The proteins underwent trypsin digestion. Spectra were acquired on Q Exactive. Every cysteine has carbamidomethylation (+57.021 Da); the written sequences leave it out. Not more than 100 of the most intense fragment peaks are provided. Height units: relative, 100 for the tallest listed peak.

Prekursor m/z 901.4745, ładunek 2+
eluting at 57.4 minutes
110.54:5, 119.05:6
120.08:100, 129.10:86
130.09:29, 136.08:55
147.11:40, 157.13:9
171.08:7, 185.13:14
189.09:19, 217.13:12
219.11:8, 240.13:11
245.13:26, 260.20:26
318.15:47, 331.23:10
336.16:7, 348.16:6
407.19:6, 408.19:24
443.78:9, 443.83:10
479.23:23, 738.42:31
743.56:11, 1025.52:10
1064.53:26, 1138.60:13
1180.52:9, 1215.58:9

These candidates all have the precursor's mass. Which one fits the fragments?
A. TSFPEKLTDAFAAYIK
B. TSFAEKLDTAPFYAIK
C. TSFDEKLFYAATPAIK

B fits best. Counting the matched b and y ions gives 4 for A, 10 for B and 5 for C.

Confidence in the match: 99%
Matched peaks: 120.08 (immonium F), 129.10 (y1-H2O), 136.08 (immonium Y), 318.15 (b3-H2O), 147.11 (y1), 738.42 (y6), 130.09 (y1-NH3), 245.13 (PF internal), 260.20 (y2), 1064.53 (b10), 408.19 (PFY internal), 479.23 (APFY internal), 189.09 (b2), 185.13 (AI internal), 1138.60 (y10), 217.13 (PF-CO internal), 331.23 (y3), 1025.52 (y9), 157.13 (AI-CO internal), 219.11 (FA internal), 336.16 (b3), 171.08 (b2-H2O), 407.19 (b4), 348.16 (FAE internal)